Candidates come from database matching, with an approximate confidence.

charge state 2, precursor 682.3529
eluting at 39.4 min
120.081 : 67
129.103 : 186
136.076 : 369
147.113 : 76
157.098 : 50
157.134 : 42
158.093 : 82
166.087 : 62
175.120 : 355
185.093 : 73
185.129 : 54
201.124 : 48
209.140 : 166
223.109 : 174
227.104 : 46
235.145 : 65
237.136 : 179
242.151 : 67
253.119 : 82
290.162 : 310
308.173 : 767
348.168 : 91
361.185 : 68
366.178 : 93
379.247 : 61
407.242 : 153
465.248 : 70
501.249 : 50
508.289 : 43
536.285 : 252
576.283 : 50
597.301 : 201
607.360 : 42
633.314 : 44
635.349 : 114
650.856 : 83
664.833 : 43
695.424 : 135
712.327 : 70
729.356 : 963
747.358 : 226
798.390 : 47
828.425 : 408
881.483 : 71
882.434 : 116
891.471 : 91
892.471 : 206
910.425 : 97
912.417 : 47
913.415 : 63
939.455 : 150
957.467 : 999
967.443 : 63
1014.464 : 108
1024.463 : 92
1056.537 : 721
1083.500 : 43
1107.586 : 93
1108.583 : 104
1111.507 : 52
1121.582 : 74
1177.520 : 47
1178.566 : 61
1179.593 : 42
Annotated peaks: 175.120: y1 | 361.185: y3 | 729.356: y7 | 828.425: y8 | 957.467: y9 | 1056.537: y10 | 597.301: y11²⁺ | 308.173: b3 | 407.242: b4 | 536.285: b5 | 635.349: b6 | 158.093: y1-NH3 | 712.327: y7-NH3 | 939.455: y9-H2O | 290.162: b3-H2O | 379.247: a4 | 508.289: a5 | 607.360: a6 | 209.140: internal HV-CO | 237.136: internal HV | 348.168: internal HVE-H2O | 366.178: internal HVE | 465.248: internal HVEV
Suggested sequence: GIHVEVPAAEADR
Reliability: confident
Next best: nothing close
Elemental formula: C58H94N18O20
Theoretical neutral mass: 1362.6892 Da
Error: +1.5 ppm
Bonds covered: 7 of 12
Protein: Electron transfer flavoprotein subunit beta (ETFB, A0A6J2FCZ2)
Location: 86-98
Species: Zalophus californianus
Observed mass: 1362.691 Da
Residues the ladder does not order: G1-I2, P7-E10, A11-D12

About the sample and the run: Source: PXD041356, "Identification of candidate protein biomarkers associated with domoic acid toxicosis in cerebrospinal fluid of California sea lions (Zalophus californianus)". Biological source: Zalophus californianus. Conditions of this sample: material: cerebrospinal fluid; setting: stranded animals in rehabilitation, collected post-mortem. Protease: trypsin. Measured on Orbitrap Fusion Lumos.